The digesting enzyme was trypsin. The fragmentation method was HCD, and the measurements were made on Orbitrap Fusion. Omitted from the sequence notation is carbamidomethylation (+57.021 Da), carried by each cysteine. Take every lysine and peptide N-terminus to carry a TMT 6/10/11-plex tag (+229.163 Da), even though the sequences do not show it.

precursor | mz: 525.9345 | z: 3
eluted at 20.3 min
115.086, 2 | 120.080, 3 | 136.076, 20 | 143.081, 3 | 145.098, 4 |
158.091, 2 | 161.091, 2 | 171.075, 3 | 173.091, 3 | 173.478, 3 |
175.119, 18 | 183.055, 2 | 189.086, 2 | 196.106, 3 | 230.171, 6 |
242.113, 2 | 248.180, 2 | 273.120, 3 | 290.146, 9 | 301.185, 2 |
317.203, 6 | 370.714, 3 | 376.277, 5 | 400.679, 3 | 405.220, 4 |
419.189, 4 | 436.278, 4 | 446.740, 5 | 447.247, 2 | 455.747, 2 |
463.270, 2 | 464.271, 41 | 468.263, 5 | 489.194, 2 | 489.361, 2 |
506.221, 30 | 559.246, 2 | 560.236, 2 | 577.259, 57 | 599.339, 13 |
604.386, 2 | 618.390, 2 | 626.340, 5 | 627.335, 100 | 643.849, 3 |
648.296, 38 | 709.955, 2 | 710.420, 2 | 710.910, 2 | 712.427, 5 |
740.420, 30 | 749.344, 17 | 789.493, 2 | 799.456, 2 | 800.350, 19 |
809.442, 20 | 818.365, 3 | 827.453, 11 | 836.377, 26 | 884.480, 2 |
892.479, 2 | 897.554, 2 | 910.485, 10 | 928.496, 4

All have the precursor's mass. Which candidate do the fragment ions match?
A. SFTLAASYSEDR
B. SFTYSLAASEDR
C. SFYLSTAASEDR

C, namely SFYLSTAASEDR.

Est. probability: 99%
Identified fragments:
mz,ion
115.086,int AA-CO
120.080,F immonium
136.076,Y immonium
143.081,int AA
145.098,int TA-CO
158.091,y1-NH3
161.091,int ST-CO
171.075,int ST-H2O
173.091,int TA
175.119,y1
189.086,int ST
230.171,whole tag
273.120,y2-NH3
290.146,y2
317.203,b1
419.189,y3
436.278,a2
464.271,b2
489.194,y4-NH3
506.221,y4
559.246,y5-H2O
560.236,y5-NH3
577.259,y5
599.339,a3
627.335,b3
648.296,y6
712.427,a4
740.420,b4
749.344,y7
799.456,a5
809.442,b5-H2O
818.365,y8-H2O
827.453,b5
836.377,y8
910.485,b6-H2O
928.496,b6